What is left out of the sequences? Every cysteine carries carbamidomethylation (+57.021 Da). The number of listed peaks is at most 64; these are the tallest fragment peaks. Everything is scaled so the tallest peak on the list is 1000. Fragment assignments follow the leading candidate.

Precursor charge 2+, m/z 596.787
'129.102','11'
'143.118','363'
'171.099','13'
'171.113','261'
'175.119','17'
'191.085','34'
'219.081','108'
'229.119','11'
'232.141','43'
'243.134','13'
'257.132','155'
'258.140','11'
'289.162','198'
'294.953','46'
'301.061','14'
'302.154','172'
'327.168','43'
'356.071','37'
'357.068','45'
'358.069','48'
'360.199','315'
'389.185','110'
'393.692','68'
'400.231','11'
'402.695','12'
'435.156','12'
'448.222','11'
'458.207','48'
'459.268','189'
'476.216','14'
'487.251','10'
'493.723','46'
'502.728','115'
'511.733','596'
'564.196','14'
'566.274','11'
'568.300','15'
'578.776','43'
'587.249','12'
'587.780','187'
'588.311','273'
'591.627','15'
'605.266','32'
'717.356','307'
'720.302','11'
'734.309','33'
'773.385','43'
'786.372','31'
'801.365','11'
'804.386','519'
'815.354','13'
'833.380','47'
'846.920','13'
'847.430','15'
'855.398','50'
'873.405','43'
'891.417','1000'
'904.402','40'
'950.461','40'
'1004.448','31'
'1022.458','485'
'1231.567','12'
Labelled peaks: y1 +R 175.12, y2 +G 232.14, y3 +G 289.16, y4 +A 360.20, y5 +V 459.27, y6 +E 588.31, y7 +E 717.36, y8 +S 804.39, y8(2+) 402.70, y9 +S 891.42, y10 +M 1022.46, y10(2+) 511.73, b2 +GI 171.11, b3 +M 302.15, b4 +S 389.19, b5 +S 476.22, b6 +E 605.27, b7 +E 734.31, b8 +V 833.38, b9 +A 904.40, y8-H2O 786.37, y8-H2O(2+) 393.69, y9-H2O 873.41, y10-H2O 1004.45, y10-H2O(2+) 502.73, b5-H2O 458.21, b6-H2O 587.25, b8-H2O 815.35, a2 143.12, a5 448.22, p-H2O(2+) 587.78, int. MS-CO 191.09, int. MS 219.08, int. EV 229.12, int. MSSE 435.16
Likeliest peptide: GIMSSEEVAGGR, very high
Molecular formula: C47H81N15O19S | Calculated mass: 1191.5554 Da | Matched intensity: 88% | Protein match: Ameloblastin (AMBN, Q9NP70) | Position in protein: 258-269 | Neutral mass: 1191.559 Da | Order not fixed by the main ion series: G1-I2

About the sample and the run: Taxon: Homo sapiens. Spectra were acquired by HCD fragmentation.